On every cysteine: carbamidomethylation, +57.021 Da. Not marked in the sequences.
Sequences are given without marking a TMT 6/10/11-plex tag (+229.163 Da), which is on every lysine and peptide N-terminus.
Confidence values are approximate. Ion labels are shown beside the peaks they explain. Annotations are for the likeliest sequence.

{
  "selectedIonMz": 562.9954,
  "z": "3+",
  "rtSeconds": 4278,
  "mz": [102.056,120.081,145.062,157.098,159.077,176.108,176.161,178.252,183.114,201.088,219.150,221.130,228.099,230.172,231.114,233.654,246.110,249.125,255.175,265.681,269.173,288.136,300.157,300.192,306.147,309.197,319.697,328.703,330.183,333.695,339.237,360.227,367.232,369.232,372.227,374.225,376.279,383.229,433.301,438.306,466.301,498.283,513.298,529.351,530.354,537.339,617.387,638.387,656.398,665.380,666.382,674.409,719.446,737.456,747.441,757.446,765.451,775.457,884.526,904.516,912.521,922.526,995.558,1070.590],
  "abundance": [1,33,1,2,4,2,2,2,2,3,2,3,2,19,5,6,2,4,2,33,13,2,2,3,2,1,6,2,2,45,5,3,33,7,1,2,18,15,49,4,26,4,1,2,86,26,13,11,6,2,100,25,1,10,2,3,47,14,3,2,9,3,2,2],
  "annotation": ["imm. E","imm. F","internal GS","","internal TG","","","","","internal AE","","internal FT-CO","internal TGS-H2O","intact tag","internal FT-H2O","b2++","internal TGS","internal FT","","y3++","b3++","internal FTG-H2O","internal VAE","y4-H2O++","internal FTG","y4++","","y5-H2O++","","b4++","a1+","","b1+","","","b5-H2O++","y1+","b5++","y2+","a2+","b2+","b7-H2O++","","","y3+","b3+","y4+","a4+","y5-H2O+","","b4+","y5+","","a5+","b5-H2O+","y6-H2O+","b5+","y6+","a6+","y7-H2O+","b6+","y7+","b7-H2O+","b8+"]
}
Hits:
#1 HVAEVFTGSPGK	0.99
Mods: only the fixed ones
Elemental formula: C71[13C]8H125N17[15N]2O21
Calculated mass: 1685.9507 Da
Intensity explained: 95%
Measured neutral mass: 1685.964 Da

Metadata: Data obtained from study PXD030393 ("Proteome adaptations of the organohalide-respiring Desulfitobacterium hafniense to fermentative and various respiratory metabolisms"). The biological material was derived from Desulfitobacterium hafniense DCB-2. The digesting enzyme was trypsin. Instrument = Orbitrap Fusion Lumos; fragmentation = HCD.